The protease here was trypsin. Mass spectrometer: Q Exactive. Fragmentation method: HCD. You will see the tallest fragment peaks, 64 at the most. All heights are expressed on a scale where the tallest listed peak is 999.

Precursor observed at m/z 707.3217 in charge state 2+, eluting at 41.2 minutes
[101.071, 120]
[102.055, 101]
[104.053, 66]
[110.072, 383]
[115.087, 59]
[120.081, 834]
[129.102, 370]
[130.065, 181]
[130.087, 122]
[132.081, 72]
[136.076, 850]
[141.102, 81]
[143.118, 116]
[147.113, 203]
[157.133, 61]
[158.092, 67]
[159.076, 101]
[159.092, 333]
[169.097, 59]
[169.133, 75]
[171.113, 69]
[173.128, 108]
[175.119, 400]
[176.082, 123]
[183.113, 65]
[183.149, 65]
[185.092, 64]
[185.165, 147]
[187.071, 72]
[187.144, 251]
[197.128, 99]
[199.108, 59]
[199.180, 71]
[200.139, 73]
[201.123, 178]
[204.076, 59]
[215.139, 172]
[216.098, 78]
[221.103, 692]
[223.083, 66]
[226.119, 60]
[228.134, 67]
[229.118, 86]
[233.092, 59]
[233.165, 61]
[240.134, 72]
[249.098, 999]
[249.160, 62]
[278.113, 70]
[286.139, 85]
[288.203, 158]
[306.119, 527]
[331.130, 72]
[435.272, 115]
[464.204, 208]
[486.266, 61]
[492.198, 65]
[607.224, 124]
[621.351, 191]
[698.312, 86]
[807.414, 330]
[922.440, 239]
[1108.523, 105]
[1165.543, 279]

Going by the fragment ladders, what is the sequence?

Taking the precursor at m/z 707.3217 with its charge of 2+, we get a neutral mass of 1412.629 Da.

Beginning at water plus a proton (19.018), read the y ions from the C-terminus:
y1 175.119: +156.101 = R
y2 288.203: +113.084 = L/I
y3 435.272: +147.069 = F
y4 621.351: +186.079 = W
y(n) 807.414: +186.063 = a gap that could be W, or A + D, or E + G
y(n) 922.440: +115.026 = D
y(n) 1108.523: +186.083 = W
y(n) 1165.543: +57.020 = G
Whole peptide (MH+) minus the last y ion: 248.09 = a gap that could be M(+15.99) + T

Here is the b series, read from the N-terminus and starting from a proton (1.007):
b2 249.098: +248.091 = a gap that could be M(+15.99) + T
b3 306.119: +57.021 = G
b4 492.198: +186.079 = W
b5 607.224: +115.026 = D

Result: <gap 248.091>GWD<gap 186.063>WFLR, incomplete where a mass is shown. L is written for L/I.

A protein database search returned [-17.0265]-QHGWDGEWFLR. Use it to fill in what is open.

Gap 248.091 -> [-17.0265]-QH (248.091)
Gap 186.063 -> GE (186.064)
The peptide's calculated mass is 1412.626 Da.

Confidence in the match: high, 99%
Fragment matches:
* 175.119 = y1
* 288.203 = y2
* 435.272 = y3
* 621.351 = y4
* 807.414 = y6
* 922.440 = y7
* 1108.523 = y8
* 1165.543 = y9
* 249.098 = b2
* 306.119 = b3
* 492.198 = b4
* 607.224 = b5
* 158.092 = y1-NH3
* 221.103 = a2
* 464.204 = a4
* 698.312 = precursor-H2O 2+
* 159.076 = int. GE-CO
* 187.071 = int. GE
* 101.071 = immonium Q
* 102.055 = immonium E
* 110.072 = immonium H
* 120.081 = immonium F
* 159.092 = immonium W